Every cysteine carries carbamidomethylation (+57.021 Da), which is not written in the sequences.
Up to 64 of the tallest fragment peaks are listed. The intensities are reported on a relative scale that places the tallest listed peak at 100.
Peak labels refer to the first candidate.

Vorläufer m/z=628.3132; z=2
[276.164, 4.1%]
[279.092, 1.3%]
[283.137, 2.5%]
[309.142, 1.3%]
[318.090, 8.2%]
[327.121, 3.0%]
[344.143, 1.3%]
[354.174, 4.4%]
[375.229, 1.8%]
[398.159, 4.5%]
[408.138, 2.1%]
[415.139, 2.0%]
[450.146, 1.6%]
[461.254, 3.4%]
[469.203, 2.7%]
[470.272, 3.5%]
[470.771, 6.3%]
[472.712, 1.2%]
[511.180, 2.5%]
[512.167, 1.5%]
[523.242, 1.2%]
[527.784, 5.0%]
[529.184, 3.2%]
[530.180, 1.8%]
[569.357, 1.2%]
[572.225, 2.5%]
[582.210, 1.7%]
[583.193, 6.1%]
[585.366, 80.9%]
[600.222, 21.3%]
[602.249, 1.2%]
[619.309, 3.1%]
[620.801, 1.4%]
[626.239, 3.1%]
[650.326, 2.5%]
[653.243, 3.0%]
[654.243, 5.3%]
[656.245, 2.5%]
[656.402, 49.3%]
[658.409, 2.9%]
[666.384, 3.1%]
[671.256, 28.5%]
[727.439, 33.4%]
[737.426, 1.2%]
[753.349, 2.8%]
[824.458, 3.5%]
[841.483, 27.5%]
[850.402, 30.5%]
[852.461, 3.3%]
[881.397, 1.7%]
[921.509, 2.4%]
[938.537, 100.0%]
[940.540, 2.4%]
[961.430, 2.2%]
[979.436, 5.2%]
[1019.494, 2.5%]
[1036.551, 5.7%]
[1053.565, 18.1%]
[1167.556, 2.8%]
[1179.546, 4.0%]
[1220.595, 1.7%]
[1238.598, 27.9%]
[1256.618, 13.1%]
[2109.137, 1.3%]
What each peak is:
y2: 276.164
y3: 375.229
y5: 585.366
y6: 656.402
y7: 727.439
y8: 841.483
y9: 938.537
y10: 1053.565
b3: 318.090
b4: 415.139
b5: 529.184
b6: 600.222
b7: 671.256
b9: 881.397
y8-17: 824.458
y9-17: 921.509
y9-17^2+: 461.254
b5-18: 511.180
b6-18: 582.210
b6-17: 583.193
b7-18: 653.243
a6: 572.225
precursor-18^2+: 619.309
int PNA: 283.137
int PNAA: 354.174
Best hit: SDDPNAAPLVTR, probability 99%
Monoisotopic mass: 1254.6204 Da | Share of listed intensity explained: 71% | Bonds covered: 8 of 11 | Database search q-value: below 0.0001 | Taxon: Periconia digitata

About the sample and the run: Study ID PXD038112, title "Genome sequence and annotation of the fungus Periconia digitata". Organism(s): Periconia digitata. Sample conditions: strain: Y3 (CNCM I-4278); material: mycelium. Digested with trypsin. Note that the instrument was timsTOF Pro.